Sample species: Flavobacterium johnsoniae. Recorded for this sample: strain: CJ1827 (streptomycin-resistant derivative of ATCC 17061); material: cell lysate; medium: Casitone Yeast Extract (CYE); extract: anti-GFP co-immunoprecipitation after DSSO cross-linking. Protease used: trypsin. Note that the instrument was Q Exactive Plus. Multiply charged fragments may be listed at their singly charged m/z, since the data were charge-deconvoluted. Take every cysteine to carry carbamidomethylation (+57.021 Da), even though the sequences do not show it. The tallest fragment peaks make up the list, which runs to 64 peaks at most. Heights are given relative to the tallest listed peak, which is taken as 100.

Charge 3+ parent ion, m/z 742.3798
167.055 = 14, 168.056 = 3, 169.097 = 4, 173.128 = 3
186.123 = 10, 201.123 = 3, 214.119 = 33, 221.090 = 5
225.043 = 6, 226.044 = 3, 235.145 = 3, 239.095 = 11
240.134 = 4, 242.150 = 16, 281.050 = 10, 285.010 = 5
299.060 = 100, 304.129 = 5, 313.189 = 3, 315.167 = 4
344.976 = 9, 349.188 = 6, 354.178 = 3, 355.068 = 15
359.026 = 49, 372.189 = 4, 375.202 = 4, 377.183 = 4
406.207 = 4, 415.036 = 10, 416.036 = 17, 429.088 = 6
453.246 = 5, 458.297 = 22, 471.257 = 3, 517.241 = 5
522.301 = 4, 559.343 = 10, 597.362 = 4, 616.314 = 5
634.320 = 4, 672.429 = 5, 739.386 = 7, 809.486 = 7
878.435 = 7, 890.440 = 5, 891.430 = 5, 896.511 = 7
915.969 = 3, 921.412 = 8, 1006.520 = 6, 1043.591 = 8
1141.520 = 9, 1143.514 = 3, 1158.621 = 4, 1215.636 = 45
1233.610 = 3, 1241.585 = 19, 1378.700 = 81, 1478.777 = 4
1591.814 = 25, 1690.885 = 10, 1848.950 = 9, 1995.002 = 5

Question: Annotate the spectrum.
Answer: 458.297 is y4+, 559.343 is y5+ +T, 672.429 is y6+ +L, 809.486 is y7+ +H, 896.511 is y8+ +S, 1043.591 is y9+ +F, 522.301 is y9++, 1158.621 is y10+ +D, 1215.636 is y11+ +G, 1378.700 is y12+ +Y, 739.386 is y13++ +V, 1591.814 is y14+ +N, 1690.885 is y15+ +V, 1848.950 is y17+ +GT, 1006.520 is y18++ +Y, 214.119 is b3+ +GGV, 377.183 is b4+ +Y, 634.320 is b7+ +GTV, 915.969 is y17-H2O++, 1995.002 is y18-NH3+, 517.241 is b6-H2O+, 616.314 is b7-H2O+, 186.123 is a3+, 349.188 is a4+, 173.128 is TV-CO internal, 201.123 is TV internal, 221.090 is YG internal, 313.189 is VNV internal, 315.167 is TVN internal, 372.189 is GTVN internal

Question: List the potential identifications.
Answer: GGVYGTVNVYGDFSHLTPTIK (0.99)